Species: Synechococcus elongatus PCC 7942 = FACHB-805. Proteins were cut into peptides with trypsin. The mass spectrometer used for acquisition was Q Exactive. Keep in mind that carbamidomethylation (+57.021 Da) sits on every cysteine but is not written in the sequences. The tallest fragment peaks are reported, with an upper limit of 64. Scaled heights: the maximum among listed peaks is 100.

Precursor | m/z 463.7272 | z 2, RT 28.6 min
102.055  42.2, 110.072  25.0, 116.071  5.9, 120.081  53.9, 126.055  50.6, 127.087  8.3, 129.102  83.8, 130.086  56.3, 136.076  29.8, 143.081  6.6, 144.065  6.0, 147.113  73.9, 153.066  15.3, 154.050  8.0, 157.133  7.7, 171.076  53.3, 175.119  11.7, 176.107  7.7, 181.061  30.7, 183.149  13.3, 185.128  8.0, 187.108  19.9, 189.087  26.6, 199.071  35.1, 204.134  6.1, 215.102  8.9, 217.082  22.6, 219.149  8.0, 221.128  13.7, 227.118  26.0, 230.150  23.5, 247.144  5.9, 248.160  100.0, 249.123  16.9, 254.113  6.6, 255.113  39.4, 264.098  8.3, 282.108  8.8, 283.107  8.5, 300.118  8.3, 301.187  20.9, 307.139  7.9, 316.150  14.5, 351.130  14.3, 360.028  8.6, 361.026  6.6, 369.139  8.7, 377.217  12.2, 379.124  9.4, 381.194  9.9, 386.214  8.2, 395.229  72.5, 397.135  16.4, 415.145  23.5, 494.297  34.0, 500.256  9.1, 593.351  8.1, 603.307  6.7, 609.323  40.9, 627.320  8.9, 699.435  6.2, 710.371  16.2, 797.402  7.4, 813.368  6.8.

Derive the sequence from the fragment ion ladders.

With a charge of 2+, the precursor at m/z 463.7272 amounts to 925.440 Da as a neutral molecule.

y fragments, read from the C-terminus, starting with one water and one proton (19.018):
y1 147.113: +128.095 = K
y2 248.160: +101.047 = T
y3 395.229: +147.069 = F
y4 494.297: +99.068 = V
y5 609.323: +115.026 = D
y6 710.371: +101.048 = T
y7 797.402: +87.031 = S
Gap from the last y ion to MH+: 129.05 = E

With a calculated mass of 925.439 Da, ESTDVFTK is the matched peptide.

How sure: 99%
Peak assignments:
102.055  a1
120.081  imm. F
129.102  y1-H2O
130.086  y1-NH3
147.113  y1
187.108  int(DV-CO)
189.087  a2
199.071  b2-H2O
215.102  int(DV)
217.082  b2
219.149  int(VF-CO)
221.128  int(FT-CO)
230.150  y2-H2O
247.144  int(VF)
248.160  y2
249.123  int(FT)
300.118  b3-H2O
316.150  int(TDV)
377.217  y3-H2O
395.229  y3
415.145  b4-H2O
494.297  y4
609.323  y5
710.371  y6
797.402  y7